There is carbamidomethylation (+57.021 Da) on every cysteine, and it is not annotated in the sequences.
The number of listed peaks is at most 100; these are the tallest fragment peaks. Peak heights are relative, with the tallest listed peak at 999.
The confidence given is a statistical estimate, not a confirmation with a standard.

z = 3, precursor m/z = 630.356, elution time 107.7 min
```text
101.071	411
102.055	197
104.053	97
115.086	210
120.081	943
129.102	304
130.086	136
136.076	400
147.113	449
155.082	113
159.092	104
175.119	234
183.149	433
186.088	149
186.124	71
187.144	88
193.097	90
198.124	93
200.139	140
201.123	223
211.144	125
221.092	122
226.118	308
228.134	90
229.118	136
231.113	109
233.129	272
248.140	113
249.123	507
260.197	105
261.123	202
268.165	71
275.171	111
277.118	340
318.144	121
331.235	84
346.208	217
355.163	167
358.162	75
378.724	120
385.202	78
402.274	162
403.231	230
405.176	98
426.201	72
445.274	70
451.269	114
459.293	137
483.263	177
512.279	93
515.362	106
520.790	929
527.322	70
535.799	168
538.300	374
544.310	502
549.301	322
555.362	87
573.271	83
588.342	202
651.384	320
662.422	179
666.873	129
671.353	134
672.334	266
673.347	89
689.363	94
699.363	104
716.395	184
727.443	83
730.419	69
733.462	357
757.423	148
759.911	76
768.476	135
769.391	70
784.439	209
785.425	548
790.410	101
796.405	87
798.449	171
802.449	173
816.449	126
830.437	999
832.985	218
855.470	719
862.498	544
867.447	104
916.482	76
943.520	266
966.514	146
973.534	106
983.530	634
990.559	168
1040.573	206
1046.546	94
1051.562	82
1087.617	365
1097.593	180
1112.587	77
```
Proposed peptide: QFGKVEIPQEAFIAALK
Match confidence: high
Alternative assignments: none
Molecular formula: C89H141N21O24
Calculated monoisotopic mass: 1888.0458 Da
Matched intensity: 35%
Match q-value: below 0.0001
Precursor neutral mass: 1888.046 Da
Order taken from the database: Q1-E6
Ion assignments: 101.071 is a1, 102.055 is imm. E, 120.081 is imm. F, 129.102 is y1-H2O, 130.086 is y1-NH3, 147.113 is y1, 248.140 is a2, 260.197 is y2, 331.235 is y3, 355.163 is int PQE, 402.274 is y4, 426.201 is int PQEA, 515.362 is y5, 535.799 is y10-NH3++, 544.310 is y10++, 573.271 is int PQEAF, 662.422 is y6, 671.353 is b6-H2O, 672.334 is b6-NH3, 689.363 is b6, 733.462 is y7, 784.439 is b7-H2O, 785.425 is b7-NH3, 798.449 is y15-H2O++, 802.449 is b7, 862.498 is y8, 973.534 is y9-NH3, 990.559 is y9, 1087.617 is y10
Likely also present: FEQGFLSYLR (2+), giving 175.119 is y1, 277.118 is b2, 405.176 is b3, 451.269 is y3, 538.300 is y4, 651.384 is y5, 855.470 is y7, 983.530 is y8

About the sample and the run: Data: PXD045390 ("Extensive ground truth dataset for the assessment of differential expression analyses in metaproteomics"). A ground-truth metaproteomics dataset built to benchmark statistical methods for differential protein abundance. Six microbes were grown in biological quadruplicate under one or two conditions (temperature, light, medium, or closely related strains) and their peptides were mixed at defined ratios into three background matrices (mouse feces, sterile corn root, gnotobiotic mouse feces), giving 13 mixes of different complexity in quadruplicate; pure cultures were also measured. Enzymatic digestion was performed using trypsin. Recorded with HCD fragmentation (instrument: Orbitrap Exploris 480).